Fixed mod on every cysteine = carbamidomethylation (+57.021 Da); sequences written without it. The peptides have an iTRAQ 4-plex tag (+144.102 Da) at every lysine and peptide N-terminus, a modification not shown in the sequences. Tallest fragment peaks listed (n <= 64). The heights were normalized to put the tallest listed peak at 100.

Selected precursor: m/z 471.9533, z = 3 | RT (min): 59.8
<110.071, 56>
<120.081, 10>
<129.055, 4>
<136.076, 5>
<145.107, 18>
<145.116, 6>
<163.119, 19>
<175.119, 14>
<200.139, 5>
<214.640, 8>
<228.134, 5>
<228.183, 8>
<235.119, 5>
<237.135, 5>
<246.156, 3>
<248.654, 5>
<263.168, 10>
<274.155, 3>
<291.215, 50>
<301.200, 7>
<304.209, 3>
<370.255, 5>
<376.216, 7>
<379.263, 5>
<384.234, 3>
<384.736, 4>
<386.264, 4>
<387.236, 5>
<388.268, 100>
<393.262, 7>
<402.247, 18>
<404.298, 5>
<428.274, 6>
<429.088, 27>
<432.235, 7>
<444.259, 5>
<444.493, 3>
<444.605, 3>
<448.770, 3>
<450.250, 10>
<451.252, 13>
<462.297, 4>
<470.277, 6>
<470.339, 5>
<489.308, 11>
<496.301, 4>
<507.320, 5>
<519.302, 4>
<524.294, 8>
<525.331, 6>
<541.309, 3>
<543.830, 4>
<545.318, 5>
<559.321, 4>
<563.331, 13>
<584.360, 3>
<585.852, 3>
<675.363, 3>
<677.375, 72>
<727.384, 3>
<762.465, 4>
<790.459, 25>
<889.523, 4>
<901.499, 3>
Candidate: FGTINIVHPK (very high, 99%)
Modified residues: only the fixed ones; Matched intensity: 61%; Cleavages seen: 7 of 9; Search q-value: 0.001; Source protein: Phosphoserine aminotransferase (PSAT1, Q9Y617); Location: 118-127; Organism: Homo sapiens; Measured neutral mass: 1412.838 Da
Ion assignments:
m/z 388.268: y(2)+
m/z 677.375: b(5)+
m/z 110.071: imm(H)
m/z 291.215: y(1)+
m/z 790.459: b(6)+
m/z 145.107: cleaved tag
m/z 563.331: b(4)+
m/z 263.168: y(3)++
m/z 120.081: imm(F)
m/z 450.250: b(3)+
m/z 432.235: b(3)-H2O+
m/z 525.331: y(3)+
m/z 507.320: y(3)-H2O+
m/z 228.134: internal-IN
m/z 370.255: y(2)-H2O+
m/z 200.139: internal-IN-CO
m/z 545.318: b(4)-H2O+
m/z 237.135: internal-VH
m/z 235.119: internal-HP
m/z 762.465: a(6)+
m/z 889.523: b(7)+

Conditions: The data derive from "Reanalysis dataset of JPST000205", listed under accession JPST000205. The analysed material came from Homo sapiens. Sample details: strain: HCT116; material: cells; health: colorectal cancer; itraq mix: metastatic clone (116, 117) vs non-metastatic parent clone (114, 115). The digesting enzyme was trypsin. The data come from LTQ Orbitrap Velos.